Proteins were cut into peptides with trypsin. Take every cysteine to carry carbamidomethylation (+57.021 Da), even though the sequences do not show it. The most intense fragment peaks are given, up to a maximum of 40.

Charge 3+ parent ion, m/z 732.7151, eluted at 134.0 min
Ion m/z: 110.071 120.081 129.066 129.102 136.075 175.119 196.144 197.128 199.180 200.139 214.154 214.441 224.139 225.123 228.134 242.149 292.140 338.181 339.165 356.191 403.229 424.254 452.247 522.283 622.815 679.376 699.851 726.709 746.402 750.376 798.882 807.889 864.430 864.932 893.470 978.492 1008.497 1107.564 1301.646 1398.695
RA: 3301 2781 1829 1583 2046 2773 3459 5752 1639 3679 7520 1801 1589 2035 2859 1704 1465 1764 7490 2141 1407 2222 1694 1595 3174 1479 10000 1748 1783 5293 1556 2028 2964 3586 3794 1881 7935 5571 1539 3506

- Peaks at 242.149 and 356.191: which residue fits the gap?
  The spacing of 114.042 matches asparagine (N), whose residue mass is 114.043.

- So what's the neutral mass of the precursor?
  Evaluating 3 × (m/z − 1.00728) gives 2195.123 Da.

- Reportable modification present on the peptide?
  No modifications to list.

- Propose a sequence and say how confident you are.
  QINIIDTPGHVDFTIEVER [fairly high, 85%]; alternatively QINLIDTPGHVDFTIEVER [very low, 15%]
I/L variants: identical fragment masses.

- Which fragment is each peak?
  immonium H: 110.071
immonium F: 120.081
y1: 175.119
internal-IN-CO: 200.139
a2: 214.154
b2-H2O: 224.139
b2-NH3: 225.123
internal-IN: 228.134
b2: 242.149
internal-PGH: 292.140
b3-H2O: 338.181
b3-NH3: 339.165
b3: 356.191
y3: 403.229
b4-NH3: 452.247
y10++: 622.815
b6-H2O: 679.376
y12++: 699.851
prec-H2O+++: 726.709
y6: 746.402
y13++: 750.376
y14-H2O++: 798.882
y14++: 807.889
y15++: 864.430
y15++ 13C: 864.932
y7: 893.470
y8: 1008.497
y9: 1107.564
y11: 1301.646
y12: 1398.695

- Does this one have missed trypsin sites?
  None were missed.

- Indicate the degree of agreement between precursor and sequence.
  Compared with the calculated m/z (732.7147), the error amounts to +0.6 ppm.

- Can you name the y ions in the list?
  y1, y3, y6, y7, y8, y9, y10, y11, y12, y13, y14 and y15.

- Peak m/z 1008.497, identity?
  Ion y8 is the peak at m/z 1008.497: the last 8 residues (DFTIEVER), charge 1+.